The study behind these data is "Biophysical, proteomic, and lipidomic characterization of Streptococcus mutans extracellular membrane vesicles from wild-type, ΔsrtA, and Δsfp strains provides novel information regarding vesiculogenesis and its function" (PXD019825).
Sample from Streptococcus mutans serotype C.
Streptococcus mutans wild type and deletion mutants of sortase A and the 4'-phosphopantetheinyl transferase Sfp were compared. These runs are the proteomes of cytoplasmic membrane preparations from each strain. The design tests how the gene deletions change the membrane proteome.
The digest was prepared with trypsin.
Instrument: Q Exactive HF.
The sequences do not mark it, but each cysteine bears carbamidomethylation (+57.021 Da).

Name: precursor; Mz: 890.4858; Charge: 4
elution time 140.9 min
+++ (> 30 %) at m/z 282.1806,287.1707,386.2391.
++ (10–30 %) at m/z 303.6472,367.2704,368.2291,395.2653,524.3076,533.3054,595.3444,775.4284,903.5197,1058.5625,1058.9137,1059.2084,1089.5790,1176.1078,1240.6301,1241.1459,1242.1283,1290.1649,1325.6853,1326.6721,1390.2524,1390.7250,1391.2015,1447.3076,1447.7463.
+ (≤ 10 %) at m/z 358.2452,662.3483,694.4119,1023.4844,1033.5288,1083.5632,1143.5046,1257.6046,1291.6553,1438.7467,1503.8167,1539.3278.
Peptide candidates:
#1 SAKVPAILEAVESVVGRPAFVSFDADKLEGSLTR: high, 90%
Chemical formula: C159H260N42O50
Monoisotopic mass: 3557.9093 Da
Precursor error: +1.3 ppm
Cleavages seen: 12 of 33
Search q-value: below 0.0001
From protein: Small ribosomal subunit protein uS4 (rpsD, P59133)
Location: 146-179
Species: Streptococcus mutans
Measured neutral mass: 3557.914 Da
Residues whose order the peaks leave open: S1-K3, P5-E9, S13-V15, G16-D24, A25-D26, G30-R34
Fragment ions:
386.2391: b(4)
287.1707: b(3)
282.1806: int. PAI
368.2291: b(4)-H2O
1325.6853: y(25) 2+
595.3444: int. PAILEA
775.4284: y(7)
1290.1649: y(24) 2+
903.5197: y(8)
1240.6301: y(23) 2+
533.3054: y(5)
524.3076: int. PAILE
395.2653: int. PAIL
1176.1078: y(22) 2+
1089.5790: y(10)
1058.5625: y(30) 3+
358.2452: a(4)
662.3483: y(6)
1033.5288: y(19) 2+